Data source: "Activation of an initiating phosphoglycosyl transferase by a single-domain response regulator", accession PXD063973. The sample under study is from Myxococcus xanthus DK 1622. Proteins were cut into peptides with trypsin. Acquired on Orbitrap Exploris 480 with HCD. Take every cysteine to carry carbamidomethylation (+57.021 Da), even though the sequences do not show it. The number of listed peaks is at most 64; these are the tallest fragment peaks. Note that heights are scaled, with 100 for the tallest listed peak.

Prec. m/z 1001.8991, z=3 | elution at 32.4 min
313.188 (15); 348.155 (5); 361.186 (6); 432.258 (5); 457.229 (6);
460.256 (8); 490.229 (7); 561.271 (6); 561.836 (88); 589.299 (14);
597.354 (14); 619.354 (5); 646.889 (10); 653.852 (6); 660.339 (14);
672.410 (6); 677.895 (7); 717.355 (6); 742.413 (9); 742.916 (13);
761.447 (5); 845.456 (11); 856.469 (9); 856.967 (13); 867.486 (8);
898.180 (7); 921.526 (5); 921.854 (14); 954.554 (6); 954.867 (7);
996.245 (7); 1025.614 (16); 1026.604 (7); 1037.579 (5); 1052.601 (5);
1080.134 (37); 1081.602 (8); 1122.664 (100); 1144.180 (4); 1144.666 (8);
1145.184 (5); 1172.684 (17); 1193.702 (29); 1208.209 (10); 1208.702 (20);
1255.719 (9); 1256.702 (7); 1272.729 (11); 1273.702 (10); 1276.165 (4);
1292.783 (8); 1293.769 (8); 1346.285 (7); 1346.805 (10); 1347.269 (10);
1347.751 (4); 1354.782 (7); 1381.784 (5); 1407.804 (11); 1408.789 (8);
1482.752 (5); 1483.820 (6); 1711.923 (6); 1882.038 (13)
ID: AAVAFEAGKPLSIVELDVAPPQKGEVLVR
Match probability: 99%
Calculated mass: 3002.6805 Da; Error: -1.7 ppm; Share of listed intensity explained: 77%; From protein: S-(hydroxymethyl)glutathione dehydrogenase (MXAN_7094, Q1CWL6)
Ion assignments: 313.188 -> b4, 348.155 -> internal-AFE, 457.229 -> internal-VELD, 460.256 -> b5, 561.836 -> y10^2, 589.299 -> b6, 597.354 -> y11^2, 619.354 -> b13-H2O^2, 646.889 -> y12^2, 660.339 -> b7, 672.410 -> y6, 677.895 -> b14^2, 717.355 -> b8, 742.413 -> b15^2, 742.916 -> b15^2+i, 845.456 -> b9, 856.469 -> b17^2, 856.967 -> b17^2+i, 921.526 -> y26^3, 921.854 -> y26^3+i, 1025.614 -> y9, 1037.579 -> b11-H2O, 1080.134 -> y20^2, 1122.664 -> y10, 1144.180 -> y21^2, 1172.684 -> y22^2, 1193.702 -> y11, 1208.209 -> y23^2, 1208.702 -> y23^2+i, 1255.719 -> b13, 1272.729 -> y24^2, 1292.783 -> y12, 1354.782 -> b14, 1381.784 -> y26^2, 1407.804 -> y13, 1483.820 -> b15, 1711.923 -> b17, 1882.038 -> b19